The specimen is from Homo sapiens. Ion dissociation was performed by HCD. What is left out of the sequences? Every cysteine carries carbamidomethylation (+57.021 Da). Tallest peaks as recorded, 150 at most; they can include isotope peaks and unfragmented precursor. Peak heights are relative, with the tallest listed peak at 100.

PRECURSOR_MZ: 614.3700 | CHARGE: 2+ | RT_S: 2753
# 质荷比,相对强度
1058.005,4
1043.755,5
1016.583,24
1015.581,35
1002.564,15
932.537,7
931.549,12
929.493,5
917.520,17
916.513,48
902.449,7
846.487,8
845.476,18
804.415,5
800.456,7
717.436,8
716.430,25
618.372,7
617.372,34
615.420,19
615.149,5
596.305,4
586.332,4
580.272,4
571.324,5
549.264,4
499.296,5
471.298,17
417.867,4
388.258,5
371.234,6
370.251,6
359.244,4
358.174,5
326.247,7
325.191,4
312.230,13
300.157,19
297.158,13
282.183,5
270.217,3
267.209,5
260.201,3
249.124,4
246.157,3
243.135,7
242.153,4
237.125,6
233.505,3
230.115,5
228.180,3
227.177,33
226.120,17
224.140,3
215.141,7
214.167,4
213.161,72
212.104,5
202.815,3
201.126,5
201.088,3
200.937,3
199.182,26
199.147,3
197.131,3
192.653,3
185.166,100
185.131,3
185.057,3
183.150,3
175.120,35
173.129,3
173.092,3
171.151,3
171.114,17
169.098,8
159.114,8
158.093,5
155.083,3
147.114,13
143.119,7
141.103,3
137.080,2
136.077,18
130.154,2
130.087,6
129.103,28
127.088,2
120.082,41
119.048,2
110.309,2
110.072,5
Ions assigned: y1 = 147.114, y2 = 260.201, y3 = 388.258, y5 = 617.372, y6 = 716.430, y7 = 845.476, y8 = 916.513, y9 = 1015.581, b2 = 213.161, b3 = 312.230, y1-18 = 129.103, y1-17 = 130.087, y3-17 = 371.234, y4-17 = 499.296, a2 = 185.166, VA-28 internal = 143.119, VA internal = 171.114, AE-28 internal = 173.092, VT-28 internal = 173.129, AE internal = 201.088, VT internal = 201.126, TQ-18 internal = 212.104, TQ internal = 230.115, QL internal = 242.153, VAE internal = 300.157, TQQ internal = 358.174, b2+i = 214.167, y5+i = 618.372, y6+i = 717.436, y7+i = 846.487, y8+i = 917.520, y9+i = 1016.583
Candidates: {"VLVAEVTQQLK": "99%"}
Formula: C55H98N14O17
Calculated monoisotopic mass: 1226.7234 Da
Precursor mass error: +1.6 ppm
Bonds covered: 8 of 10
Protein: Cullin-3 (CUL3, Q13618)
Protein positions: 721-731
Taxon: Homo sapiens
Order not fixed by the main ion series: V1-L2, T7-Q8